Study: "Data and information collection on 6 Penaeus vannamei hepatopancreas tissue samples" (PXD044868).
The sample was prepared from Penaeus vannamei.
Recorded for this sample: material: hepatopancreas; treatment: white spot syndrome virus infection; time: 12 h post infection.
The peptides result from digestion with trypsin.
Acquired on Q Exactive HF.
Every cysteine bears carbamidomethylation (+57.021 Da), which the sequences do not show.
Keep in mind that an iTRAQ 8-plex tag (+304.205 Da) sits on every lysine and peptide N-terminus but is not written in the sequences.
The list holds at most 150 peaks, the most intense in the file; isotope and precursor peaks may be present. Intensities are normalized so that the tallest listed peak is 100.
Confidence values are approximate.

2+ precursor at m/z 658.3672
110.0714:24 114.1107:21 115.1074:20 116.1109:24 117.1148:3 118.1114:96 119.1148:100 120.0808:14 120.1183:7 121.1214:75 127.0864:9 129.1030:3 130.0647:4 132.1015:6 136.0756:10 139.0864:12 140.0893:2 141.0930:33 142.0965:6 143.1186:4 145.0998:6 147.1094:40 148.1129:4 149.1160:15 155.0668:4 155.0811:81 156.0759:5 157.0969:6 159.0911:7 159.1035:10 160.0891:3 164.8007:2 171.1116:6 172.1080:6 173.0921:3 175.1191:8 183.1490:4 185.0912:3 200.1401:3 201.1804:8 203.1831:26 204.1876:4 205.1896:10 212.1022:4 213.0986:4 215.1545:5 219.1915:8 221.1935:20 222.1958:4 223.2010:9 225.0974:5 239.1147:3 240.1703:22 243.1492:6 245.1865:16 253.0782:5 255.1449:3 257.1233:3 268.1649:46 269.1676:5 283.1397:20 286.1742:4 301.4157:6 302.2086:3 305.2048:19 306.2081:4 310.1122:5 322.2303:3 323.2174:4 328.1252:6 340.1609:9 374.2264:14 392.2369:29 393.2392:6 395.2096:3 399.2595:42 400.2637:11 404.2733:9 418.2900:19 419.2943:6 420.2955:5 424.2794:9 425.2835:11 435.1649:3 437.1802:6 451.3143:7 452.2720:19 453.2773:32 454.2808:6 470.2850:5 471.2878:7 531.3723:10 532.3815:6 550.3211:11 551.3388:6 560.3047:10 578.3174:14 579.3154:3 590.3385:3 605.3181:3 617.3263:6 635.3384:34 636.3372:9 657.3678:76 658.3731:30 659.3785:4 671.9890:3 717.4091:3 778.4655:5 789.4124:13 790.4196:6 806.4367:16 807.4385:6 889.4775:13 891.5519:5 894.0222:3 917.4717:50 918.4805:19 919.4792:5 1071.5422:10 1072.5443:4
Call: SWGPGQPGLL
Est. probability: 99%
Molecular formula: C54[13C]7H94N15[15N]O16 | Precursor error: -3.1 ppm | Cleavages seen: 8 of 9 | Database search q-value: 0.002 | Measured neutral mass: 1314.720 Da | Peptide ends: one end was not made by the enzyme
Fragment ions: 114.11 is tag reporter | 115.11 is tag reporter | 116.11 is tag reporter | 117.11 is tag reporter | 118.11 is tag reporter | 119.11 is tag reporter | 120.12 is tag reporter | 121.12 is tag reporter | 132.10 is y1 | 159.09 is immonium W | 212.10 is int GPG | 245.19 is y2 | 268.16 is int PGL | 269.17 is int PGL M+1 | 283.14 is int PGQ | 302.21 is y3 | 340.16 is int GPGQ | 392.24 is b1 | 393.24 is b1 M+1 | 399.26 is y4 | 400.26 is y4 M+1 | 550.32 is a2 | 560.30 is b2-18 | 578.32 is b2 | 579.32 is b2 M+1 | 617.33 is b3-18 | 635.34 is b3 | 636.34 is b3 M+1 | 789.41 is b5 | 790.42 is b5 M+1 | 889.48 is a6 | 917.47 is b6 | 918.48 is b6 M+1 | 919.48 is b6 M+2 | 1071.54 is b8 | 1072.54 is b8 M+1